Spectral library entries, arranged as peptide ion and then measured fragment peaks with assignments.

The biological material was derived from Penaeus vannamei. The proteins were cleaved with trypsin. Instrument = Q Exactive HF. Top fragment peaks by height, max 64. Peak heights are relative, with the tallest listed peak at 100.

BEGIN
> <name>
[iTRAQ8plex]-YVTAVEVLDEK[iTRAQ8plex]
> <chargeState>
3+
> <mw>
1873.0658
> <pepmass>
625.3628
m/z Int. Ion
451.317 100 y1
967.539 85 b6
695.388 74 y3
739.428 71 b4
219.193 65
580.360 59 y2
201.183 58
361.212 56
838.497 42 b5
102.056 38 imm(E)
171.113 38 internal AV
808.472 36 y4
229.119 36 internal VE
468.274 35 b1
562.351 31 y2-18
143.119 29 internal AV-28
567.342 29 b2
325.694 27
668.392 27 b3
201.124 23 internal VT
305.210 23 tag ion
145.099 23
650.381 20 b3-18
370.217 18
104.053 17
1066.610 17 b7
419.753 16
143.101 15
253.080 13
300.157 12 internal AVE
258.109 11
721.418 11 b4-18
183.114 10 internal VT-18
163.111 10
240.098 10
185.166 9
907.540 9 y5
420.248 8
805.410 8
399.223 8 internal AVEV
344.164 8
258.146 8
145.110 8
277.119 8
693.445 8
328.189 8 internal VEV
235.109 7
157.134 7
160.089 7
241.082 7
188.111 7
484.275 7
966.543 7
362.172 7
263.103 7
143.109 6
185.092 6
450.315 6
101.072 6
334.700 6
136.076 6 imm(Y)
157.097 6
129.103 6
677.379 6 y3-18
END
Match confidence: 0.99